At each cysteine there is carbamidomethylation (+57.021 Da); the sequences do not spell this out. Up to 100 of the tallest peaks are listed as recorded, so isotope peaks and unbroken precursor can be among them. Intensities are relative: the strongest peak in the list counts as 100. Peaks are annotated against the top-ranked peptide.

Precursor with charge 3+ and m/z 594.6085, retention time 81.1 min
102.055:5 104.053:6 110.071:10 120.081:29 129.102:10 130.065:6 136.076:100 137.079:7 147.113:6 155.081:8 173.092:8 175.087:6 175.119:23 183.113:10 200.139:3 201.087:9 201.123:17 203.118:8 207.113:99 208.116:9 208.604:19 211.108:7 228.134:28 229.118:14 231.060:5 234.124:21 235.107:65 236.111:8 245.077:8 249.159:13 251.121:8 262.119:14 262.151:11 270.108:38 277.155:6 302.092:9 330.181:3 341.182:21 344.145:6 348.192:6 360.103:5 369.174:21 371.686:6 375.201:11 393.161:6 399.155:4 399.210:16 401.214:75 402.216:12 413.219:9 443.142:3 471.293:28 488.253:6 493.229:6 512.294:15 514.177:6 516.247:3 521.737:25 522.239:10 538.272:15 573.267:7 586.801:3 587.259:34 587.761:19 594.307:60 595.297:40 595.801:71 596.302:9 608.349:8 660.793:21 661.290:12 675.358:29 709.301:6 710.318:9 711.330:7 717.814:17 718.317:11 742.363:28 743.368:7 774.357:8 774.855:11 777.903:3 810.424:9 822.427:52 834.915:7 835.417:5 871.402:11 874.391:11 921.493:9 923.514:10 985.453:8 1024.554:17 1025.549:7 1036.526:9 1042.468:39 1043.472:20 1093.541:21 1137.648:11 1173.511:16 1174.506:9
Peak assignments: 175.12: y1+, 401.21: y3+, 538.27: y4+, 742.36: y6+, 371.69: y6++, 871.40: y7+, 985.45: y8+, 493.23: y8++, 1042.47: y9+, 521.74: y9++, 1173.51: y10+, 587.26: y10++, 660.79: y11++, 717.81: y12++, 774.36: y13++, 235.11: b2+, 348.19: b3+, 709.30: y12-NH3++, 330.18: b3-H2O+, 207.11: a2+, 200.14: internal LN-CO, 228.13: internal LN, 234.12: internal NF-CO, 249.16: internal YL-CO, 262.12: internal NF, 277.16: internal YL, 375.20: internal LNF, 393.16: internal NFM, 102.06: immonium E, 104.05: immonium M, 110.07: immonium H, 120.08: immonium F, 136.08: immonium Y, 137.08: immonium Y 13C, 208.12: a2+ 13C, 236.11: b2+ 13C, 402.22: y3+ 13C, 522.24: y9++ 13C, 587.76: y10++ 13C, 661.29: y11++ 13C, 718.32: y12++ 13C, 743.37: y6+ 13C, 774.86: y13++ 13C, 1043.47: y9+ 13C, 1174.51: y10+ 13C
Rank 1: AYLNFMGNEFGHPER (very strong, 99%)
Modifications: none; Mass error: +2.5 ppm; Intensity explained: 54%; Backbone bonds with an ion: 11 of 14; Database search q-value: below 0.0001; Measured neutral mass: 1780.804 Da; Order not shown by the fragments: A1-Y2, F10-G11, P13-E14

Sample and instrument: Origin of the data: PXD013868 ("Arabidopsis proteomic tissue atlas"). Origin (species): Arabidopsis thaliana. Conditions of this sample: strain: Columbia-0; genotype: wild type. The sample was digested using trypsin. How were the spectra acquired? On Q Exactive HF, using HCD.